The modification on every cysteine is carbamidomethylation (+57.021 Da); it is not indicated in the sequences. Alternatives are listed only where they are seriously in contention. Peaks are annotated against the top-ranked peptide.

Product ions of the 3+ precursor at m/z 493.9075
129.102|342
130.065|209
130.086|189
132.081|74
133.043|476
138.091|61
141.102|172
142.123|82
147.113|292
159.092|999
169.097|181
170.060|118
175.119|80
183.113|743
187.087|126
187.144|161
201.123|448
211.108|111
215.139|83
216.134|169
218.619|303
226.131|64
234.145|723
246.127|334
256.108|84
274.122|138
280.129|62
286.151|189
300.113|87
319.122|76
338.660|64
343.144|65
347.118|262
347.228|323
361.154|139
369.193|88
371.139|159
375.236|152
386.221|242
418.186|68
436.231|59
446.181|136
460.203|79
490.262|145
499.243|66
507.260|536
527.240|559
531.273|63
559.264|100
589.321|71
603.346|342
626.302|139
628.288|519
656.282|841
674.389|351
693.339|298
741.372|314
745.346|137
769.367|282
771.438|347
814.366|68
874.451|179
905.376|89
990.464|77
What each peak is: Imm-W at 159.092 | b5-H2O at 656.282 | y2 at 234.145 | b4-H2O at 527.240 | y4 at 507.260 | Imm-C(cam) at 133.043 | a2 at 201.123 | y1-H2O at 129.102 | int CL-CO at 246.127 | y3 at 347.228 | y5 at 693.339 | y1 at 147.113 | b6-H2O at 769.367 | int WC at 347.118 | y1-NH3 at 130.086 | int RE at 286.151 | y2-H2O at 216.134 | b3-H2O at 371.139 | a3 at 361.154 | y9(2+) at 626.302 | int CL at 274.122 | int CRE at 446.181 | b2-H2O at 211.108 | int CREL at 559.264 | int LWC at 460.203 | int WC-CO at 319.122 | y5-NH3(2+) at 338.660
Suggested sequence: EVCRELWCLSK (99%)
Modifications: only the fixed ones
Chemical formula: C63H102N18O19S2
Calculated monoisotopic mass: 1478.7010 Da
Bond coverage: 6 of 10
Observed mass: 1478.701 Da

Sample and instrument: The sample: run type: standard. These are HCD spectra. The sample consists of synthetic peptides.